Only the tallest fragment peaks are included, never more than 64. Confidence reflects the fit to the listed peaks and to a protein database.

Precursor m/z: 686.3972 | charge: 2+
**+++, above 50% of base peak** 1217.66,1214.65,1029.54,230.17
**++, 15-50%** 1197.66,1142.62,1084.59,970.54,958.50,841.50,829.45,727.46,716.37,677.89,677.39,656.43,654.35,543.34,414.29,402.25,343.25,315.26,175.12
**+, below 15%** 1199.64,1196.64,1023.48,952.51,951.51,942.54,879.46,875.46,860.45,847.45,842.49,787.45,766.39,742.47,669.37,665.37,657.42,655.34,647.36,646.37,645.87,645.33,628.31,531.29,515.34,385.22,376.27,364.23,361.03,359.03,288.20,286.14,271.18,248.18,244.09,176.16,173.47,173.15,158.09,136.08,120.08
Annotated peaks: 175.12 y1 +R, 288.20 y2 +L, 402.25 y3 +N, 531.29 y4 +E, 645.33 y5 +N, 716.37 y6 +A, 829.45 y7 +L, 958.50 y8 +E, 1029.54 y9 +A, 343.25 b1 +(+229.16)-I, 414.29 b2 +A, 543.34 b3 +E, 656.43 b4 +L, 727.46 b5 +A, 841.50 b6 +N, 970.54 b7 +E, 1084.59 b8 +N, 158.09 y1-NH3, 271.18 y2-NH3, 385.22 y3-NH3, 628.31 y5-NH3, 315.26 a1, 515.34 a3, 677.39 p-H2O²⁺, 677.89 p-NH3²⁺, 244.09 NE internal, 230.17 tag ion
Best hit: (+229.16)-IAELANENLR
Match probability: 0.99
Modified residues: a TMT 6/10/11-plex tag on the N-terminus; Precursor mass error: +5.7 ppm; Cleavages seen: 9 of 9; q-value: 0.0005; Neutral mass: 1370.780 Da; Residues the ladder does not order: none

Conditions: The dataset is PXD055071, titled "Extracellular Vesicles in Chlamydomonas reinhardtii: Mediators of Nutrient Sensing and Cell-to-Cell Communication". Organism(s): Chlamydomonas reinhardtii. Sample conditions: material: extracellular vesicles from culture medium. Cleaved with trypsin. Measured on Orbitrap Fusion (HCD).